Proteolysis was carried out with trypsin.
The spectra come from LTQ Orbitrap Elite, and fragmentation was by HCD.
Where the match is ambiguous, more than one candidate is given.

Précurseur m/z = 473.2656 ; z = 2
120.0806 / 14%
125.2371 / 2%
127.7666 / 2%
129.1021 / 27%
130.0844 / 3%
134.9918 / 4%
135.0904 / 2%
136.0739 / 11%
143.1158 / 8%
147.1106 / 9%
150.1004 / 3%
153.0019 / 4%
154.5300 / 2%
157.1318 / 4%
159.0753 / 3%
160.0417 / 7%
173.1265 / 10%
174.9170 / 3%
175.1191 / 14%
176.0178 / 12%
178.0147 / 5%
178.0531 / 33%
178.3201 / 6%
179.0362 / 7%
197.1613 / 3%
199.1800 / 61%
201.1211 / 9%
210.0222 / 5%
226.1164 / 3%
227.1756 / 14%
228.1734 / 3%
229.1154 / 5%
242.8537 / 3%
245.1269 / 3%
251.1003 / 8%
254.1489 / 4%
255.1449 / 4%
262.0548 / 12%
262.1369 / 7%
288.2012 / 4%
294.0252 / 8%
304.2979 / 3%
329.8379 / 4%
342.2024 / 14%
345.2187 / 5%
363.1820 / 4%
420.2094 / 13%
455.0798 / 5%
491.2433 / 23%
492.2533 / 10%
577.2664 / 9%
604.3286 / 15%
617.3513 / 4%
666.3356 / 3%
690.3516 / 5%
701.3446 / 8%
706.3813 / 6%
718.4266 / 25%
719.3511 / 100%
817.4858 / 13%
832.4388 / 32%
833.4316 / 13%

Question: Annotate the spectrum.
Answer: y1 +K = 147.1106, y2 +D = 262.1369, y3 +T = 363.1820, y4 +G = 420.2094, y5 +A = 491.2433, y6 +L = 604.3286, y7 +D = 719.3511, y8 +L = 832.4388, b2 +LL = 227.1756, b3 +D = 342.2024, y1-H2O = 129.1021, y1-NH3 = 130.0844, y7-H2O = 701.3446, a2 = 199.1800, GT internal = 159.0753, LD-CO internal = 201.1211, LD internal = 229.1154

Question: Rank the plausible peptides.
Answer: LLDLAGTDK
Probability: 0.99

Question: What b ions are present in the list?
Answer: b2 and b3.